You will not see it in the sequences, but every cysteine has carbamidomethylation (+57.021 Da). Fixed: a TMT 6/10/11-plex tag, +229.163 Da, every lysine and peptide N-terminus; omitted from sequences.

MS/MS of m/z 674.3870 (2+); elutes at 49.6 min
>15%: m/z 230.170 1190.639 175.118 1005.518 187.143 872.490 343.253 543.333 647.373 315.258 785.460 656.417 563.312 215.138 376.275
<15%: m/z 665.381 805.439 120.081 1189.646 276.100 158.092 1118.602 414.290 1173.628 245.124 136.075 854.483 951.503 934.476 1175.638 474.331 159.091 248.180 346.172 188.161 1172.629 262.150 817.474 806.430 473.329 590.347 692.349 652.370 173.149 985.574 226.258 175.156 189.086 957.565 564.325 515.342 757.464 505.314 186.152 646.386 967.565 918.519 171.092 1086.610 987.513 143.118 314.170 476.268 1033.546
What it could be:
- IAELESLTSR (99%)
Mods: only the fixed ones
Chemical formula: C55[13C]4H103N14[15N]O20
Calculated mass: 1346.7608 Da
Matched intensity: 64%
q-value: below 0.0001
Neutral mass: 1346.759 Da
Order not shown by the fragments: none
What each peak is:
158.09: y1-NH3
175.12: y1
187.14: int. LT-CO
189.09: int. TS
215.14: int. LT
230.17: intact tag
245.12: y2-NH3
262.15: y2
314.17: int. AEL
315.26: a1
343.25: b1
346.17: y3-NH3
414.29: b2
515.34: a3
543.33: b3
563.31: y5
656.42: b4
665.38: precursor-H2O(2+)
692.35: y6
757.46: a5
785.46: b5
805.44: y7
854.48: b6-H2O
872.49: b6
934.48: y8
967.57: b7-H2O
985.57: b7
987.51: y9-H2O
1005.52: y9

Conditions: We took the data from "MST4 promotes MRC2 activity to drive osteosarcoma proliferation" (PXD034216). Sample origin: Homo sapiens. Conditions of this sample: strain: SaOS-2; material: osteosarcoma cells; tmt mix: MST4 overexpression and empty vector control, three replicates each. Proteolysis: trypsin. The spectra come from Orbitrap Fusion, and fragmentation was by HCD.